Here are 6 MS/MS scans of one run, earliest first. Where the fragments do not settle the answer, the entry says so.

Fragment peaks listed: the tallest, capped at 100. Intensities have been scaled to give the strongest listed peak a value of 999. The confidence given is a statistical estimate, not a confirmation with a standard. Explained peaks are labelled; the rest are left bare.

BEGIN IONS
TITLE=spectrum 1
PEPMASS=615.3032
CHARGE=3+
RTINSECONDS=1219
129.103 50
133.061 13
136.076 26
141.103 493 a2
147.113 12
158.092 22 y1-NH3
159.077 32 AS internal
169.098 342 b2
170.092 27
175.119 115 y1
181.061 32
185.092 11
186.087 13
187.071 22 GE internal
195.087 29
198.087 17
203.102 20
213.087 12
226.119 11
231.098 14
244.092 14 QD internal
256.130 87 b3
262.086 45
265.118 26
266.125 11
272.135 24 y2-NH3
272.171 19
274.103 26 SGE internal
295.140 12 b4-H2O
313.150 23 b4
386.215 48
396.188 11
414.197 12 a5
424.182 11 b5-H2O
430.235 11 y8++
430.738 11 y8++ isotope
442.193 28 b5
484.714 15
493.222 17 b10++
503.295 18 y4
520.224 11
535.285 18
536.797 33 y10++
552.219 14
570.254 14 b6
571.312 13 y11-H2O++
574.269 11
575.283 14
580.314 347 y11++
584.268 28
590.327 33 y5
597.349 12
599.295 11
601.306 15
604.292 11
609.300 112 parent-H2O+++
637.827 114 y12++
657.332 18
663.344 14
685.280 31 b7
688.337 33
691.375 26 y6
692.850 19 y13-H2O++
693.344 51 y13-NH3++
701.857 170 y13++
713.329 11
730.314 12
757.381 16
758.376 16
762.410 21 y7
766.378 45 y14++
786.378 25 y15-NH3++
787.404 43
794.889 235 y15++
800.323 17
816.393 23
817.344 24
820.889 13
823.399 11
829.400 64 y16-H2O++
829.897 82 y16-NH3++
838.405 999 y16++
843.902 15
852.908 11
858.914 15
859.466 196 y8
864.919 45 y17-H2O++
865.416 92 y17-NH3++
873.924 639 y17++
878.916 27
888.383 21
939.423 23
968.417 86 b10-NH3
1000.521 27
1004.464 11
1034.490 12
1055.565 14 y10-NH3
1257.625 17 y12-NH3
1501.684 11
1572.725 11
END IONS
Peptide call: PASGEQDSGRPATSTLNR [near certain, 99%]
Precursor mass error: +3.1 ppm
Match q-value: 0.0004
Order taken from the database: G9-R10, T15-N17

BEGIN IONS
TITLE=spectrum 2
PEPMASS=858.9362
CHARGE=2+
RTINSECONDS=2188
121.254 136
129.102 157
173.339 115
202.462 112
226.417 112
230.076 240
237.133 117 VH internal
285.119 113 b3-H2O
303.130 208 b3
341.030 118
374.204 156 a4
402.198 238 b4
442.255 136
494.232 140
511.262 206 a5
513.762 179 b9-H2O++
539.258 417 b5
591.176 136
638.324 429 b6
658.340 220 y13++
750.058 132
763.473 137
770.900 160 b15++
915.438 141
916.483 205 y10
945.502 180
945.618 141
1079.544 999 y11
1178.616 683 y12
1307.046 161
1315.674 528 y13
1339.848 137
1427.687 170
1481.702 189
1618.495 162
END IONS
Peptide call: STNVHVYSRPGASAISA [very likely, 90%]
Precursor mass error: -0.7 ppm
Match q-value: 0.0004
Order taken from the database: S1-N3, S8-I15, S16-A17

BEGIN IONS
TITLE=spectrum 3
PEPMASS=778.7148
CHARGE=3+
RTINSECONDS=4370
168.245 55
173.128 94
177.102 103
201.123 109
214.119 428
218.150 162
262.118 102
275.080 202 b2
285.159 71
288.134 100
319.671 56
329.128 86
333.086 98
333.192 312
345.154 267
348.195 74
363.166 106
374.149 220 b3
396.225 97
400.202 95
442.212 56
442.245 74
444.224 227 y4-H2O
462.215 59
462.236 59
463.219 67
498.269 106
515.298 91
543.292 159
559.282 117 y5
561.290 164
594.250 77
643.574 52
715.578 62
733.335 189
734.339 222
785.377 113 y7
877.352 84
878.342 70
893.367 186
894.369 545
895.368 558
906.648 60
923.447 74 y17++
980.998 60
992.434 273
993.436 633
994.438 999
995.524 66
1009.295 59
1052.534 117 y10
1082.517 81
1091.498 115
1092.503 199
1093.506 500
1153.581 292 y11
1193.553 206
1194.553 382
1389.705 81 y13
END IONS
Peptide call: C[Carbamidomethyl]NVLPTEEHVTGPLPEPASER at M+2 [near certain, 99%]
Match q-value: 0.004
Order taken from the database: C1-N2, P5-E8, H9-V10, G12-L14, P15-E16, P17-R21

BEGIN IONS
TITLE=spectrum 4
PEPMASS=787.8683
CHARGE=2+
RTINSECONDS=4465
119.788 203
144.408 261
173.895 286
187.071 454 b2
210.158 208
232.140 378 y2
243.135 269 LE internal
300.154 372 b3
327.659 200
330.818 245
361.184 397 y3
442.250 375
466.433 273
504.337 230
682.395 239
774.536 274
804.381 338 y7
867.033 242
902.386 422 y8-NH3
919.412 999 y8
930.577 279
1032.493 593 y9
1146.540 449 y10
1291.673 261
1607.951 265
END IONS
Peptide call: DALENLN[Deamidated]NTDIEGR [very likely, 95%]
Precursor mass error: +0.0 ppm
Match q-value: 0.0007
Order taken from the database: D1-A2, N8-I11, G13-R14

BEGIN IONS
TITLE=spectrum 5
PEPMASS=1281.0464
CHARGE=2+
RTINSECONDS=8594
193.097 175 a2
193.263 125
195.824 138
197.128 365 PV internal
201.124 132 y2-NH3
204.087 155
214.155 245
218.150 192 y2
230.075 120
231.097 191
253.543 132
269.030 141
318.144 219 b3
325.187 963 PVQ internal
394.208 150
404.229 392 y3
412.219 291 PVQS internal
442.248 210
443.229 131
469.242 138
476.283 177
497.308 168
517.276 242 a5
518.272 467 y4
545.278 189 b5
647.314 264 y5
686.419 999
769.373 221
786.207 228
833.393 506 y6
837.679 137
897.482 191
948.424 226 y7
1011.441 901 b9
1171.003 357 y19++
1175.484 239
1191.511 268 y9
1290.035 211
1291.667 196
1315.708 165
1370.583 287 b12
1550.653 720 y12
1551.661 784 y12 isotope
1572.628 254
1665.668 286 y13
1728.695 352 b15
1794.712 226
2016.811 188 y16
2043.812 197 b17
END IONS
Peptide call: GYPVQSIEDPFDQDDWENWAK with a sodium ion in place of a proton (+21.982 Da) (unlocalised) [very likely, 90%]

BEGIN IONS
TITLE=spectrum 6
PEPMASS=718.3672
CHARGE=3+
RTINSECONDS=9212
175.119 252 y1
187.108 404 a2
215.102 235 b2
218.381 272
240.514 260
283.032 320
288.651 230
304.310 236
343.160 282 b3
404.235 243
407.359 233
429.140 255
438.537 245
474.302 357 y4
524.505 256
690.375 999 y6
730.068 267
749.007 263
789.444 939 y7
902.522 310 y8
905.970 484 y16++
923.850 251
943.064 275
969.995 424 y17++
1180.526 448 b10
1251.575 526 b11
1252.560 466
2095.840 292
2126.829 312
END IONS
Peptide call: DVQMVQSQIEAIVTDLVSR with a sodium ion in place of a proton (+21.982 Da) (unlocalised) [toss-up, 40%]; alternatively another sequence or form [toss-up, 60%]

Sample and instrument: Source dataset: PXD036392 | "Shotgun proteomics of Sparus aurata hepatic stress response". Taxon: Sparus aurata. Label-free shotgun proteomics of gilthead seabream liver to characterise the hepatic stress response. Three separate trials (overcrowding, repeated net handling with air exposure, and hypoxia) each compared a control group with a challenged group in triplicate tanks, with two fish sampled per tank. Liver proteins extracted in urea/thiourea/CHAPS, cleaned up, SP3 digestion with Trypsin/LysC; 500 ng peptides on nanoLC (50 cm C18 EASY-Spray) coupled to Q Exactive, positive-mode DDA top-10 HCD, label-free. Experimental condition: material: liver; trial: net handling; time: 45 days. Proteolysis: trypsin. The instrument used was Q Exactive.